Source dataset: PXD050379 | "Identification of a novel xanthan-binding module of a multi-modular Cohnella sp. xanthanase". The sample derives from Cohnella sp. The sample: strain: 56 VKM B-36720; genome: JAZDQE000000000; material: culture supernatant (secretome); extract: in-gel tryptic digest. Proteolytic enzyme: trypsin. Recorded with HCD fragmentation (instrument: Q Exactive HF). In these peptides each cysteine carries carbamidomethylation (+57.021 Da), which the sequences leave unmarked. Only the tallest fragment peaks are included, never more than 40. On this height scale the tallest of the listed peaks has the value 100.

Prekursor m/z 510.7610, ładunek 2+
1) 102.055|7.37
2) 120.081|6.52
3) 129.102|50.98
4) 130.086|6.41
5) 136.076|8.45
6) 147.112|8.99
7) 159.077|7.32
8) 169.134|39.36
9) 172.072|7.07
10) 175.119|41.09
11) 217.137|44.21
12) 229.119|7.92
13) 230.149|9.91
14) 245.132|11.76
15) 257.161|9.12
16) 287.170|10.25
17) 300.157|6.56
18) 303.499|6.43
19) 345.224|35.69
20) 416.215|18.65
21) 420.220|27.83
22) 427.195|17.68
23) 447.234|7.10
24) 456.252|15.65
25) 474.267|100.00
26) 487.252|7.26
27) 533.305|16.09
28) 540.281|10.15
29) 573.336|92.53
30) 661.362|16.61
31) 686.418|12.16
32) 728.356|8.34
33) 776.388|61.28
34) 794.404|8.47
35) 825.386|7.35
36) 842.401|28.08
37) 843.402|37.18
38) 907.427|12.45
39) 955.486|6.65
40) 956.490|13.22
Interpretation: MIDQLSWK (90%)
Calculated monoisotopic mass: 1019.5110 Da
Precursor error: -3.5 ppm
Residues whose order the peaks leave open: M1-I2, S6-W7
Peak labels:
y1	147.112
y3	420.220
y4	533.305
y5	661.362
y6	776.388
b2	245.132
y1-H2O	129.102
y1-NH3	130.086
a2	217.137
Another precursor seems to contribute: TKGEPGTGNIVEAVR (3+, m/z 509.94): y1 175.119, b2 230.149, b3 287.170, y3 345.224, y4 474.267, y5 573.336, y6 686.418, b8 728.356